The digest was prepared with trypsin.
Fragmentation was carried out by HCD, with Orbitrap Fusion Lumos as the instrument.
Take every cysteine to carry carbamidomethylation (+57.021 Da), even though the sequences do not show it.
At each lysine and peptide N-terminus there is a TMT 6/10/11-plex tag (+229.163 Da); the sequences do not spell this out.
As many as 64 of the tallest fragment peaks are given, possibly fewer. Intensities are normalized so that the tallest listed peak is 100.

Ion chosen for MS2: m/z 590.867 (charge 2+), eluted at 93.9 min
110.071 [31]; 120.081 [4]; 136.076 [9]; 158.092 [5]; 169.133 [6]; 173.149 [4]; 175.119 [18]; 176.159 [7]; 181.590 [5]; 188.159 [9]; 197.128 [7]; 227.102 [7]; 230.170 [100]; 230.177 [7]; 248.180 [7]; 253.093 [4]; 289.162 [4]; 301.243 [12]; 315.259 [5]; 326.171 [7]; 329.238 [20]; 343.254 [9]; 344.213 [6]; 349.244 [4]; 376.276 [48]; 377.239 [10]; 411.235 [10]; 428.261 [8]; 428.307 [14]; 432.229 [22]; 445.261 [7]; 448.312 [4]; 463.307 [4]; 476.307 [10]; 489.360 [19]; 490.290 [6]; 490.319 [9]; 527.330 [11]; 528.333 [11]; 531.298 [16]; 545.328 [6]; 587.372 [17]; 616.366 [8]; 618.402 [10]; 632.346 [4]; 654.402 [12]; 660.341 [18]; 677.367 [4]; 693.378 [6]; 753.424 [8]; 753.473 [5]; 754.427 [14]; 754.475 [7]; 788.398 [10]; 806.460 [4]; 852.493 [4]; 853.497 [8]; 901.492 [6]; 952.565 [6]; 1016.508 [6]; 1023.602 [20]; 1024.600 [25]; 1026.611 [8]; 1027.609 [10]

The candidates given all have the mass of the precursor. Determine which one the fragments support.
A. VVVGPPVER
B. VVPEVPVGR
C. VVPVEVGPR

B, namely VVPEVPVGR.

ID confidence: very high
Identified fragments: intact tag 230.170, b1 329.238, y1 175.119, b2 428.307, a1 301.243, b4 654.402, y5 527.330, y4-NH3 411.235, y4 428.261, y7 753.424, y1-NH3 158.092, b5 753.473, y8 852.493
Probably mixed in: SDVEQLDHEIK/3 at m/z 590.99, with y1 376.276, b2 432.229, y2 489.360, b3 531.298, y3 618.402, b4 660.341, b5 788.398, b7 1016.508